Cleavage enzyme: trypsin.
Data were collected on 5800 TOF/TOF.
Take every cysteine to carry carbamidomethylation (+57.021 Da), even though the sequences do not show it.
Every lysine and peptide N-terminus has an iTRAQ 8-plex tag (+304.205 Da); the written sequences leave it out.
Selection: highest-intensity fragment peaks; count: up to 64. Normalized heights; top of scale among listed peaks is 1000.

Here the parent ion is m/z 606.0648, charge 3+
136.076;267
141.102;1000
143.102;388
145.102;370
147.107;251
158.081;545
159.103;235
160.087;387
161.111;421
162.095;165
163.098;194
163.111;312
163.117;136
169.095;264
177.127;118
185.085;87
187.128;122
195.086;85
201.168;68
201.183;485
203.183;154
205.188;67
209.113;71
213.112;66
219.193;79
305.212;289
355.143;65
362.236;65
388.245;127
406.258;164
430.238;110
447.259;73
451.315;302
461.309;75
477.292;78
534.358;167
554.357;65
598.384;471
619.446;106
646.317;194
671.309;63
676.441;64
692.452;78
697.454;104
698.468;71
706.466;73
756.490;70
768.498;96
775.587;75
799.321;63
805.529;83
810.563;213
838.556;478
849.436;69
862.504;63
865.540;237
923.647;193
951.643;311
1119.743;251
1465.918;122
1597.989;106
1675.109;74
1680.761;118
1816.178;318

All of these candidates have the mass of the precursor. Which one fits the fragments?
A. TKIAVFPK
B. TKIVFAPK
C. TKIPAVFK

Option: C; peptide: TKIPAVFK. The counts of b and y ions that match are 5 for A, 5 for B and 9 for C.

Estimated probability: 0.99
Ion assignments: 305.212 -> tag ion, 406.258 -> b1, 451.315 -> y1, 598.384 -> y2, 697.454 -> y3, 768.498 -> y4, 810.563 -> a2, 838.556 -> b2, 865.540 -> y5, 923.647 -> a3, 951.643 -> b3, 1119.743 -> b5, 1816.178 -> p